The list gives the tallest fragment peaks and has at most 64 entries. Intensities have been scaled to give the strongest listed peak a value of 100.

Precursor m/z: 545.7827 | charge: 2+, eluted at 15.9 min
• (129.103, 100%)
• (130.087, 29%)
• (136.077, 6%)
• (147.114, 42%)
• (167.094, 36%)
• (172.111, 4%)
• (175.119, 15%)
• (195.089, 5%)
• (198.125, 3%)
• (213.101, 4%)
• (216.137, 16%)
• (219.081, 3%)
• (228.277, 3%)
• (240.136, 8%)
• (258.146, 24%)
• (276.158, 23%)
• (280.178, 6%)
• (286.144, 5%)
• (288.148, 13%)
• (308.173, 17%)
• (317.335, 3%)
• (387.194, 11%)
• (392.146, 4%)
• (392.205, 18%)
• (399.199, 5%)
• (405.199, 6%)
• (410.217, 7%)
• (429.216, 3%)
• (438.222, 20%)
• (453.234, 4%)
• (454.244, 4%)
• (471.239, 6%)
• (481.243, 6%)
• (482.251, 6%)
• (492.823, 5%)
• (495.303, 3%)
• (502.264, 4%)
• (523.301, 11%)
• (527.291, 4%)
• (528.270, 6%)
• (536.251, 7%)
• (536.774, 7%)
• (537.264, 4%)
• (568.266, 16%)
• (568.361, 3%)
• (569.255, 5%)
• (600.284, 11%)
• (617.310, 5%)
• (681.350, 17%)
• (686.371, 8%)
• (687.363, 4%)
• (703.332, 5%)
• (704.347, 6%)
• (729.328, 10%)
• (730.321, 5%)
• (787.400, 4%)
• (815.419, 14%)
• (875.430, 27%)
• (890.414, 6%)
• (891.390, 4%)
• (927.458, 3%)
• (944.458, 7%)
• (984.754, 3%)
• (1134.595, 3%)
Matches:
1. SKH(+57.02)LYEEK	probable, 90%
PTMs: carbamidomethylation on H3 | Chemical formula: C48H75N13O16 | Theoretical neutral mass: 1089.5455 Da | Error: +4.9 ppm | Matched intensity: 69% | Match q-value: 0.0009 | Stretches of unproven order: none
Annotation: 147.114 y_1, 276.158 y_2, 405.199 y_3, 568.266 y_4, 681.350 y_5, 875.430 y_6, 438.222 y_6++, 502.264 y_7++, 216.137 b_2, 410.217 b_3, 523.301 b_4, 686.371 b_5, 815.419 b_6, 944.458 b_7, 129.103 y_1-H2O, 130.087 y_1-NH3, 258.146 y_2-H2O, 387.194 y_3-H2O, 429.216 y_6-H2O++, 198.125 b_2-H2O, 392.205 b_3-H2O, 399.199 b_6-H2O++, 536.774 prec-H2O++, 537.264 prec-NH3++, 280.178 int H(+57.02)L-CO, 308.173 int H(+57.02)L, 471.239 int H(+57.02)LY, 600.284 int H(+57.02)LYE, 136.077 Y immonium

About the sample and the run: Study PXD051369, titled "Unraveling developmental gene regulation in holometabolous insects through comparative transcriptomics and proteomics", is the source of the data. Origin (species): Bombyx mori. Digestion enzyme: trypsin. Fragment spectra were generated by HCD and measured on Orbitrap Exploris 480.